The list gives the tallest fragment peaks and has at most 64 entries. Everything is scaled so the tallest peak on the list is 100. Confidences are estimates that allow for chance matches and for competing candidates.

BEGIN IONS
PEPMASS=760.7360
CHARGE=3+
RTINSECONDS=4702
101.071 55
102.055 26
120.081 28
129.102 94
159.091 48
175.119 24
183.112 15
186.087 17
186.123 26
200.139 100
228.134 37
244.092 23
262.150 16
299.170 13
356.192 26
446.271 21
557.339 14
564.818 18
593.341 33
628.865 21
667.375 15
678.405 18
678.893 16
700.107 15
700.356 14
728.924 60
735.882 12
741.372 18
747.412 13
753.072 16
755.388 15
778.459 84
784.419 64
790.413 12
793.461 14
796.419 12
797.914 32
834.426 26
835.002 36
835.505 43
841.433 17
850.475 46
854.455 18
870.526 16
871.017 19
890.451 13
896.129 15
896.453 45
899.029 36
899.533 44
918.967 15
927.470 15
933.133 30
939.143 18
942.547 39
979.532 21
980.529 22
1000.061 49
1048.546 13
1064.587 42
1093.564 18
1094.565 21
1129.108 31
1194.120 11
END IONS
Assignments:
175.119	y1 +R
262.150	y2 +S
446.271	y4 +AI
593.341	y5 +F
793.461	y7 +SI
850.475	y8 +G
979.532	y9 +E
1093.564	y10 +N
186.123	b2 +GK
101.071	immonium Q
102.055	immonium E
120.081	immonium F
980.529	y9 iso1
1094.565	y10 iso1
Matches:
* GKLEKLFDQQNEGSIFAISR (prob. 0.90)
Elemental formula: C101H162N28O32
Monoisotopic mass: 2279.1910 Da
Error: -2.1 ppm
Bonds covered: 9 of 19
Precursor neutral mass: 2279.186 Da

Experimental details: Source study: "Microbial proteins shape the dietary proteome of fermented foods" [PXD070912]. Proteins were proteolysed with trypsin. Acquisition: HCD on Orbitrap Exploris 480.